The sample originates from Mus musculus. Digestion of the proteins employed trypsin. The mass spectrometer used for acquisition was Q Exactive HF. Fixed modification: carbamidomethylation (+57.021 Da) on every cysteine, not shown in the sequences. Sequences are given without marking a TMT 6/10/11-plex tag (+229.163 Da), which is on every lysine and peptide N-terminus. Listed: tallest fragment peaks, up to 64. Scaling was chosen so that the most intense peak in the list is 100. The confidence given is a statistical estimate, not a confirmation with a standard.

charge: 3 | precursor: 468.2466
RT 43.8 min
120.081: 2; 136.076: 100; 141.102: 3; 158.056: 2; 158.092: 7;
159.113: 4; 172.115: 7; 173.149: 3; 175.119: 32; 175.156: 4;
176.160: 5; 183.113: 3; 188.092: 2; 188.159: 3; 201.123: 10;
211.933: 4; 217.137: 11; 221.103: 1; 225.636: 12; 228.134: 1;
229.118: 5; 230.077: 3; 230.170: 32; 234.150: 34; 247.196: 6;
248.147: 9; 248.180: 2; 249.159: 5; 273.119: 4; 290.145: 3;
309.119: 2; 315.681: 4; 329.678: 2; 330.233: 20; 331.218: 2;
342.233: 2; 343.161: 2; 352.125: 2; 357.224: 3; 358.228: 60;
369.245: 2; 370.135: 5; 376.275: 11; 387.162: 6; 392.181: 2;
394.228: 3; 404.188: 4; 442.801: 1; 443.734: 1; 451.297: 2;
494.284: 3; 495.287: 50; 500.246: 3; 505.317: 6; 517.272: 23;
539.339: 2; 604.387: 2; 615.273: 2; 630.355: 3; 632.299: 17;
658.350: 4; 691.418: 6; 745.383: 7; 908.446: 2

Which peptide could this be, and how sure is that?
QHYEELQAR [85%]

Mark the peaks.
136.076 -> immonium Y; 158.092 -> y1-NH3; 175.119 -> y1; 230.170 -> cleaved tag; 248.147 -> b2 2+; 329.678 -> b3 2+; 330.233 -> a1; 358.228 -> b1; 495.287 -> b2; 630.355 -> a3; 658.350 -> b3; 745.383 -> y6; 908.446 -> y7

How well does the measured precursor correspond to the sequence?
The computed m/z is 468.2474; the error is therefore -1.7 ppm.

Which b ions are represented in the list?
b1, b2 and b3.

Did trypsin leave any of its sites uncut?
No, none.